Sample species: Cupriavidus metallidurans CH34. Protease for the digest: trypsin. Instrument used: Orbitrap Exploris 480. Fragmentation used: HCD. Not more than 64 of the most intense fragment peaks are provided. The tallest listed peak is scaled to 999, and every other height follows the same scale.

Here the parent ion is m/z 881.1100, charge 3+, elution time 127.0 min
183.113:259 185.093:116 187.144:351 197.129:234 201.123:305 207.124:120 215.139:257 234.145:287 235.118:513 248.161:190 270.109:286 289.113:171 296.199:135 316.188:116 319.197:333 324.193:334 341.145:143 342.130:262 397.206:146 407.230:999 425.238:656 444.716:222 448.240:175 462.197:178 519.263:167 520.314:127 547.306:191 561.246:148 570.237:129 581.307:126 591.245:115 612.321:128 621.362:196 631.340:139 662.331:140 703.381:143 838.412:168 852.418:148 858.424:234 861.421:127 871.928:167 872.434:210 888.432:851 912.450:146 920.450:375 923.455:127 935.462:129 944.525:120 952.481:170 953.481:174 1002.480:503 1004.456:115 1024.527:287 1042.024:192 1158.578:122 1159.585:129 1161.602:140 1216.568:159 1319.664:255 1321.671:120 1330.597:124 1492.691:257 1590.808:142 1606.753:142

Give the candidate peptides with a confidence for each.
(-17.03)-QIVTLTYPHIGNYGVNPEDVEATK
Reliability: firm

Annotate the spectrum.
VT-H2O internal	183.113
TL-CO internal	187.144
a2	197.129
VT internal	201.123
PH-CO internal	207.124
TL internal	215.139
PH internal	235.118
y2	248.161
a3	296.199
TLT internal	316.188
y3	319.197
b3	324.193
NPE internal	341.145
PED internal	342.130
b4-H2O	407.230
b4	425.238
y8^2	444.716
y4	448.240
b5-H2O	520.314
y5	547.306
PEDVE internal	570.237
b6-H2O	621.362
y6	662.331
y16^2	871.928
y16^2+i	872.434
y8	888.432
y17^2	920.450
y9	1002.480
y11	1158.578
y21^2	1159.585
y14	1492.691

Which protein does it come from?
Carbamoyl phosphate synthase small chain (carA, Q1LLA2), residues 54 to 77.

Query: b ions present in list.
b3 and b4.

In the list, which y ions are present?
y2, y3, y4, y5, y6, y8, y9, y11, y14, y16, y17 and y21.